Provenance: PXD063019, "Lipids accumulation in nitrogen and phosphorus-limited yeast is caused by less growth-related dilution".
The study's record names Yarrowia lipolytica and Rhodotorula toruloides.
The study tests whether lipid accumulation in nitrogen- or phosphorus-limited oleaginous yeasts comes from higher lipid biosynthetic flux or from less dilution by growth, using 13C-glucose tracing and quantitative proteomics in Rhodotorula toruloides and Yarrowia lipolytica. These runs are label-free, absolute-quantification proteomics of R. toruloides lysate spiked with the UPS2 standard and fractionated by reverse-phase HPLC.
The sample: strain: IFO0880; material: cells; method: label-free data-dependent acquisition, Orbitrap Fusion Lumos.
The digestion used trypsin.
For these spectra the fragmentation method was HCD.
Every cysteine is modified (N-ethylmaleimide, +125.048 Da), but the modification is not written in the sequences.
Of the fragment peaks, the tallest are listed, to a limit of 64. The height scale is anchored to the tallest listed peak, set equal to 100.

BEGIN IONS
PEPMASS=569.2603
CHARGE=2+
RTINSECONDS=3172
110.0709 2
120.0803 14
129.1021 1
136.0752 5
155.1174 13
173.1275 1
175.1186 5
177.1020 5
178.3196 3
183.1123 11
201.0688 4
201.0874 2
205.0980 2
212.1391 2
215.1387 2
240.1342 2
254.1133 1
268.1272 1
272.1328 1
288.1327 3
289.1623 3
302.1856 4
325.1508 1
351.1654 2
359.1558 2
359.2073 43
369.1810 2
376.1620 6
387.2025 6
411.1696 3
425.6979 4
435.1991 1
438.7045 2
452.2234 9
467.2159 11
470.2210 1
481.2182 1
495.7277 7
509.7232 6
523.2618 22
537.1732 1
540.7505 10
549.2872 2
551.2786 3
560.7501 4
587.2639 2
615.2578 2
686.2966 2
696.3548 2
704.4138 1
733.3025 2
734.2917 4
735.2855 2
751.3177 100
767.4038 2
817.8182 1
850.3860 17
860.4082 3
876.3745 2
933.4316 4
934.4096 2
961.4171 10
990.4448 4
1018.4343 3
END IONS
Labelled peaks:
120.08  imm. F
136.08  imm. Y
155.12  int(T[-18.0106]V-CO)
175.12  y1
177.10  a2
183.11  int(T[-18.0106]V)
205.10  b2
272.13  y2-NH3
288.13  b3
289.16  y2
359.21  a4
376.16  y5 2+
387.20  b4
411.17  int(T[-18.0106]VC)
425.70  y6 2+
435.20  y3-NH3
452.22  y3
467.22  y7 2+
523.26  y4
540.75  y8 2+
560.75  parent-NH3 2+
587.26  a5
615.26  b5
686.30  b6
734.29  y5-NH3
751.32  y5
850.39  y6
933.43  y7
Candidate: GFT[-18.0106]VCAYNR [90%]
Theoretical neutral mass: 1136.5073 Da | Precursor mass error: -1.1 ppm | Intensity explained: 78% | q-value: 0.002 | Neutral mass: 1136.506 Da